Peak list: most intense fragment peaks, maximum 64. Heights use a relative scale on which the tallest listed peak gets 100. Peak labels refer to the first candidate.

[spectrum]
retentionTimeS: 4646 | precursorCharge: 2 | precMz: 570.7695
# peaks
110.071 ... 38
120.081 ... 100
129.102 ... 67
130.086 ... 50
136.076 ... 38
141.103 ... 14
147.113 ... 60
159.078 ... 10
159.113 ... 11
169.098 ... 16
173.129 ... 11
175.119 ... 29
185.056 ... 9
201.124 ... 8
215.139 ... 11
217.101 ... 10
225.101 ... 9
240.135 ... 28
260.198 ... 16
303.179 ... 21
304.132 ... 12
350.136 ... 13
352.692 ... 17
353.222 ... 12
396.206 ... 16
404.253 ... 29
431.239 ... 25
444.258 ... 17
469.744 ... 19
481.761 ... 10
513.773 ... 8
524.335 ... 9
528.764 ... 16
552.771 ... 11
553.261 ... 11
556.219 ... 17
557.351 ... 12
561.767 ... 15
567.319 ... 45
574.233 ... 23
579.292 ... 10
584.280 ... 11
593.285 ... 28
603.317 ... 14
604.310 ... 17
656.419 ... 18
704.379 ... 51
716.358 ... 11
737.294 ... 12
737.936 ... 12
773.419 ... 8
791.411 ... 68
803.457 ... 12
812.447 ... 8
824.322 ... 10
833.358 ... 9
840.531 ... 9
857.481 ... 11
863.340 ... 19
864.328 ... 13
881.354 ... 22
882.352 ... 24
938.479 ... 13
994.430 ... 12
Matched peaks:
147.113 → y1+ +K
260.198 → y2+ +L
404.253 → y4+ +SG
567.319 → y5+ +Y
704.379 → y6+ +H
352.692 → y6++
791.411 → y7+ +S
396.206 → y7++
938.479 → y8+ +F
469.744 → y8++
350.136 → b3+ +[Formyl]-SSF
574.233 → b5+ +SH
737.294 → b6+ +Y
824.322 → b7+ +S
881.354 → b8+ +G
994.430 → b9+ +L
129.102 → y1-H2O+
130.086 → y1-NH3+
185.056 → b2-H2O+
556.219 → b5-H2O+
863.340 → b8-H2O+
561.767 → precursor-H2O++
225.101 → internal-SH
110.071 → immonium H
120.081 → immonium F
136.076 → immonium Y
882.352 → b8+ iso1
Peptide matches: {"[Formyl]-SSFSHYSGLK": 0.75, "S[Formyl]SFSHYSGLK": 0.05, "SS[Formyl]FSHYSGLK": 0.05}
The doubt is over which residue is modified.
Taxon: Homo sapiens
Precursor neutral mass: 1139.524 Da

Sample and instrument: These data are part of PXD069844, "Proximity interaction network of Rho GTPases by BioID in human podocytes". The sample material stems from Homo sapiens. Digestion protease: trypsin. The instrument used was Orbitrap Fusion.